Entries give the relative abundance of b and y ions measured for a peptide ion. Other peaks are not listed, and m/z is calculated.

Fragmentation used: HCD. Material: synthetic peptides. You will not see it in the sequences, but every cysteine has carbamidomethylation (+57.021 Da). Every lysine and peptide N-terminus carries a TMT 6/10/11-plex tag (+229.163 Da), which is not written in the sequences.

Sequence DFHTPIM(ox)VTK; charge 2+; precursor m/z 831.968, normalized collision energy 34
[345.197, 75] = b1
[376.276, 55] = y1
[477.323, 38] = y2
[492.266, 52] = b2
[517.810, 3] = y7²⁺
[576.392, 23] = y3
[586.339, 8] = y8²⁺
[629.324, 91] = b3
[659.873, 5] = y9²⁺
[723.427, 11] = y4
[730.372, 100] = b4
[836.511, 5] = y5
[933.564, 60] = y6
[940.509, 14] = b6
[1034.612, 17] = y7
[1171.671, 8] = y8
[1318.739, 5] = y9

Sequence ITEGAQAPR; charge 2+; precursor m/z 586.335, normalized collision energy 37
[175.119, 47] = y1
[272.172, 38] = y2
[343.209, 16] = y3
[343.254, 58] = b1
[444.302, 20] = b2
[471.267, 7] = y4
[542.305, 9] = y5
[573.345, 46] = b3
[599.326, 84] = y6
[630.366, 74] = b4
[701.403, 100] = b5
[728.369, 30] = y7
[900.499, 59] = b7

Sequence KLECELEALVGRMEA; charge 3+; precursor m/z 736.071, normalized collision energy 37
[294.218, 16] = b1²⁺
[350.138, 3] = y3
[350.760, 15] = b2²⁺
[415.281, 32] = b3²⁺
[495.296, 21] = b4²⁺
[506.239, 4] = y4
[559.818, 100] = b5²⁺
[563.261, 26] = y5
[587.428, 7] = b1
[616.360, 43] = b6²⁺
[662.329, 29] = y6
[680.881, 92] = b7²⁺
[716.400, 90] = b8²⁺
[772.942, 41] = b9²⁺
[775.413, 26] = y7
[822.476, 8] = b10²⁺
[846.450, 48] = y8
[975.493, 32] = y9
[1088.577, 21] = y10
[1118.628, 5] = b5
[1217.620, 8] = y11
[1377.650, 13] = y12
[1506.693, 4] = y13
[1619.777, 4] = y14

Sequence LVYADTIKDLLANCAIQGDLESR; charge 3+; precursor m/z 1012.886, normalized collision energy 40
[175.119, 32] = y1
[262.151, 59] = y2
[343.254, 100] = b1
[391.194, 5] = y3
[442.323, 60] = b2
[504.278, 75] = y4
[605.386, 29] = b3
[619.305, 6] = y5
[676.326, 13] = y6
[676.423, 11] = b4
[681.924, 9] = b8²⁺
[739.437, 68] = b9²⁺
[791.450, 49] = b5
[795.979, 21] = b10²⁺
[804.385, 14] = y7
[852.521, 16] = b11²⁺
[888.040, 9] = b12²⁺
[892.498, 19] = b6
[917.469, 12] = y8
[945.061, 10] = b13²⁺
[988.506, 14] = y9
[1005.582, 9] = b7
[1016.538, 4] = y16²⁺
[1025.076, 4] = b14²⁺
[1060.595, 5] = b15²⁺
[1117.137, 1] = b16²⁺
[1123.604, 5] = y18²⁺
[1148.536, 11] = y10
[1216.636, 2] = y20²⁺
[1262.579, 15] = y11
[1298.168, 3] = y21²⁺
[1323.733, 5] = b20²⁺
[1333.616, 23] = y12
[1347.702, 2] = y22²⁺
[1431.770, 2] = b22²⁺
[1446.701, 13] = y13
[1477.867, 4] = b9
[1559.785, 24] = y14
[1674.812, 9] = y15

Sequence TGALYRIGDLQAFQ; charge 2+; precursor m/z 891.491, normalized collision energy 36
[147.076, 29] = y1
[294.145, 22] = y2
[331.218, 13] = b1
[365.182, 2] = y3
[388.239, 7] = b2
[459.276, 15] = b3
[493.241, 1] = y4
[502.808, 1] = b7²⁺
[531.319, 2] = b8²⁺
[572.361, 19] = b4
[588.832, 100] = b9²⁺
[606.325, 1] = y5
[645.374, 8] = b10²⁺
[709.404, 53] = b11²⁺
[735.424, 8] = b5
[744.922, 38] = b12²⁺
[818.456, 22] = b13²⁺
[1047.558, 2] = y9
[1176.657, 11] = b9
[1210.621, 3] = y10
[1289.741, 2] = b10
[1323.706, 3] = y11
[1394.743, 2] = y12
[1417.800, 3] = b11
[1451.764, 6] = y13
[1488.837, 2] = b12
[1635.906, 1] = b13

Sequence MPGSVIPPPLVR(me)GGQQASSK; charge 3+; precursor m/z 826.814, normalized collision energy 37
[361.211, 84] = b1
[376.276, 5] = y1
[458.263, 2] = b2
[463.308, 4] = y2
[515.285, 3] = b3
[550.340, 6] = y3
[602.317, 8] = b4
[621.377, 5] = y4
[701.385, 26] = b5
[735.933, 5] = y12²⁺
[749.435, 3] = y5
[772.963, 3] = b13²⁺
[784.460, 9] = y13²⁺
[814.469, 35] = b6
[832.986, 100] = y14²⁺
[889.528, 14] = y15²⁺
[911.522, 3] = b7
[939.062, 3] = y16²⁺
[982.578, 2] = y17²⁺
[991.537, 8] = y8
[1011.089, 3] = y18²⁺
[1059.615, 47] = y19²⁺
[1161.654, 18] = y9
[1470.859, 1] = y12
[1567.912, 5] = y13
[1664.964, 17] = y14
[1964.149, 2] = y17

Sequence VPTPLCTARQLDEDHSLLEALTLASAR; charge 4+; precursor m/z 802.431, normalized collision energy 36
[175.119, 10] = y1
[246.156, 2] = y2
[329.239, 38] = b1
[333.188, 5] = y3
[404.225, 12] = y4
[517.309, 15] = y5
[527.339, 8] = b3
[613.350, 3] = b9²⁺
[618.357, 38] = y6
[655.002, 37] = b15³⁺
[661.344, 2] = y18³⁺
[684.012, 59] = b16³⁺
[691.394, 3] = y13²⁺
[713.378, 3] = y19³⁺
[721.707, 16] = b17³⁺
[731.441, 33] = y7
[733.921, 5] = b11²⁺
[737.476, 5] = b5
[759.402, 13] = b18³⁺
[791.435, 28] = b12²⁺
[802.478, 82] = y8
[813.428, 1] = y15²⁺
[826.095, 12] = b20³⁺
[855.956, 13] = b13²⁺
[863.790, 1] = b21³⁺
[894.129, 1] = y24³⁺
[897.507, 2] = b6
[913.469, 100] = b14²⁺
[931.521, 65] = y9
[960.162, 2] = y26³⁺
[981.999, 7] = b15²⁺
[991.513, 1] = y18²⁺
[1011.536, 1] = b26³⁺
[1025.515, 3] = b16²⁺
[1044.605, 49] = y10
[1069.591, 1] = b8
[1082.057, 1] = b17²⁺
[1138.599, 1] = b18²⁺
[1157.689, 22] = y11
[1244.721, 17] = y12
[1340.690, 1] = y24²⁺
[1381.780, 1] = y13

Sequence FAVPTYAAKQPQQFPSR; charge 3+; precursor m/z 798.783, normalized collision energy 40
[175.119, 16] = y1
[262.151, 2] = y2
[359.204, 18] = y3
[377.239, 49] = b1
[448.276, 100] = b2
[506.272, 10] = y4
[547.344, 63] = b3
[634.331, 6] = y5
[672.883, 3] = y9²⁺
[704.424, 7] = b9²⁺
[708.401, 3] = y10²⁺
[743.920, 3] = y11²⁺
[745.445, 9] = b5
[768.453, 7] = b10²⁺
[825.452, 2] = y12²⁺
[859.442, 33] = y7
[908.508, 3] = b6
[924.502, 14] = y14²⁺
[974.036, 2] = y15²⁺
[979.545, 2] = b7
[987.501, 6] = y8
[1344.759, 3] = y9
[1415.796, 3] = y10

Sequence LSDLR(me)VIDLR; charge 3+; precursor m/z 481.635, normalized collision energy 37
[175.119, 13] = y1
[288.203, 100] = y2
[343.254, 4] = b1
[403.230, 2] = y3
[414.761, 4] = b5²⁺
[430.286, 3] = b2
[449.795, 31] = y7²⁺
[464.295, 2] = b6²⁺
[516.314, 3] = y4
[520.837, 2] = b7²⁺
[545.313, 54] = b3
[578.350, 45] = b8²⁺
[615.382, 6] = y5
[634.892, 1] = b9²⁺
[658.397, 3] = b4

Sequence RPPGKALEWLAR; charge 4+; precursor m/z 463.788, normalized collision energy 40
[175.119, 100] = y1
[193.639, 7] = b1²⁺
[246.156, 22] = y2
[319.203, 2] = b4²⁺
[332.224, 1] = b5³⁺
[355.903, 4] = b6³⁺
[359.240, 29] = y3
[386.271, 16] = b1
[393.597, 10] = b7³⁺
[436.612, 83] = b8³⁺
[457.277, 4] = y10³⁺
[497.832, 6] = b5²⁺
[498.638, 22] = b9³⁺
[533.350, 4] = b6²⁺
[536.333, 12] = b10³⁺
[545.319, 55] = y4
[560.012, 11] = b11³⁺
[589.892, 8] = b7²⁺
[608.374, 5] = y8²⁺
[636.885, 9] = y9²⁺
[637.398, 20] = b4
[654.414, 47] = b8²⁺
[674.362, 36] = y5
[685.411, 14] = y10²⁺
[733.938, 22] = y11²⁺
[747.453, 11] = b9²⁺
[787.446, 20] = y6
[858.483, 16] = y7
[1307.820, 2] = b8

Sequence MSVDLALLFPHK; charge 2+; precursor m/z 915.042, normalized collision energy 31
[361.211, 9] = b1
[376.276, 41] = y1
[448.243, 9] = b2
[513.335, 9] = y2
[547.311, 9] = b3
[610.387, 100] = y3
[662.338, 55] = b4
[757.456, 45] = y4
[775.422, 23] = b5
[846.459, 36] = b6
[870.540, 23] = y5
[959.543, 45] = b7
[983.624, 14] = y6
[1054.661, 18] = y7
[1072.627, 77] = b8
[1167.745, 27] = y8
[1219.696, 59] = b9
[1282.772, 9] = y9
[1453.807, 9] = b11
[1468.873, 9] = y11

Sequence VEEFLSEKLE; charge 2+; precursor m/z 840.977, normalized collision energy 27
[329.239, 36] = b1
[458.281, 29] = b2
[587.324, 29] = b3
[618.402, 21] = y3
[710.908, 59] = b8²⁺
[734.392, 15] = b4
[747.445, 9] = y4
[767.450, 100] = b9²⁺
[834.477, 31] = y5
[847.476, 19] = b5
[947.561, 16] = y6
[1063.551, 13] = b7
[1094.630, 16] = y7
[1223.672, 18] = y8
[1352.715, 25] = y9